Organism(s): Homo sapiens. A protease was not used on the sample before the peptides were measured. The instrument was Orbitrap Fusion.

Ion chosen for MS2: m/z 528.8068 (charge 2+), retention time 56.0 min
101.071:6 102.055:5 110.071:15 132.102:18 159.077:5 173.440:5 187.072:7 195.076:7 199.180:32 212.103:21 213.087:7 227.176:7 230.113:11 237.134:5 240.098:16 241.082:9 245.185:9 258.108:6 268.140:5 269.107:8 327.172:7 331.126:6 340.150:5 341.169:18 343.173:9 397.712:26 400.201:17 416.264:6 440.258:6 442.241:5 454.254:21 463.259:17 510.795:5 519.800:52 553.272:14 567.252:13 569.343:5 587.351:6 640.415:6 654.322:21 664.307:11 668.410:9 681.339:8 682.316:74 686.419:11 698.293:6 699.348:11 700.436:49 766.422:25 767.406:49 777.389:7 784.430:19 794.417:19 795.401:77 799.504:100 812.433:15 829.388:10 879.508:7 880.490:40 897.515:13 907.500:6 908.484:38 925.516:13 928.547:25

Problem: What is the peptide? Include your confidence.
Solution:
1) QEVGRELLI - very high

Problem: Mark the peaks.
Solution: y1 = 132.10, y2 = 245.19, y6 = 700.44, y7 = 799.50, y8 = 928.55, b2 = 258.11, b6 = 699.35, b7 = 812.43, b8 = 925.52, b8²⁺ = 463.26, y2-H2O = 227.18, b2-H2O = 240.10, b2-NH3 = 241.08, b3-NH3 = 340.15, b5-NH3 = 553.27, b6-H2O = 681.34, b6-NH3 = 682.32, b6-H2O²⁺ = 341.17, b7-H2O = 794.42, b7-NH3 = 795.40, b7-H2O²⁺ = 397.71, b8-H2O = 907.50, b8-NH3 = 908.48, b8-H2O²⁺ = 454.25, a1 = 101.07, a2 = 230.11, a7 = 784.43, a8 = 897.52, parent-H2O²⁺ = 519.80, GRE internal = 343.17, EVGR internal = 442.24, imm. E = 102.06